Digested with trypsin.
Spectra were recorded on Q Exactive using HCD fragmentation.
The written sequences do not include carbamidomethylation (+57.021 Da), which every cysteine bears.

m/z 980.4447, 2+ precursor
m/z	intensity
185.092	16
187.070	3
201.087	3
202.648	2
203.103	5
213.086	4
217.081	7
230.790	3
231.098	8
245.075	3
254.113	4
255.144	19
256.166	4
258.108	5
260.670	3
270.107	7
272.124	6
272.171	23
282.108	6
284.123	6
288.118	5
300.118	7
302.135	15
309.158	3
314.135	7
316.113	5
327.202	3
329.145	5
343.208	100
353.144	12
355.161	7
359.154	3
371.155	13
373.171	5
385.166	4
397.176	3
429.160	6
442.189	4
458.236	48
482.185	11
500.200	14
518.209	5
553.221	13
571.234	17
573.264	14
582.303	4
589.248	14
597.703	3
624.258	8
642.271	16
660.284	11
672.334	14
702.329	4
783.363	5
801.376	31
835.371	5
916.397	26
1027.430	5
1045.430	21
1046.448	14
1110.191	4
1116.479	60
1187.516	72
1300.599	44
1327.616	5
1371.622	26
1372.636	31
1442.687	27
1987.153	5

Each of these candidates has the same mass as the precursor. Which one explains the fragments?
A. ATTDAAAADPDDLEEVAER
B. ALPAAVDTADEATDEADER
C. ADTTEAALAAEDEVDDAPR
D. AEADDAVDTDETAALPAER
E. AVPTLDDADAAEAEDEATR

Which one? C, ADTTEAALAAEDEVDDAPR. b and y ions matched in the spectrum: 0 for A, 1 for B, 18 for C, 2 for D and 1 for E.

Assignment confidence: 99%
Peak labels:
272.171 → y2+ +PR
343.208 → y3+ +A
458.236 → y4+ +D
573.264 → y5+ +D
672.334 → y6+ +V
801.376 → y7+ +E
916.397 → y8+ +D
1045.430 → y9+ +E
1116.479 → y10+ +A
1187.516 → y11+ +A
1300.599 → y12+ +L
1371.622 → y13+ +A
1442.687 → y14+ +A
187.070 → b2+ +AD
288.118 → b3+ +T
518.209 → b5+ +TE
589.248 → b6+ +A
660.284 → b7+ +A
255.144 → y2-NH3+
783.363 → y7-H2O+
1027.430 → y9-H2O+
270.107 → b3-H2O+
371.155 → b4-H2O+
500.200 → b5-H2O+
571.234 → b6-H2O+
642.271 → b7-H2O+
185.092 → TT-H2O internal
201.087 → EA internal
203.103 → TT internal
213.086 → TE-H2O internal
217.081 → DT internal
231.098 → TE internal
245.075 → ED internal
254.113 → EAA-H2O internal
256.166 → AAL internal
272.124 → EAA internal
284.123 → DAP internal
302.135 → TEA internal
316.113 → AED internal
327.202 → AALA internal
373.171 → TEAA internal
1372.636 → y13+ isotope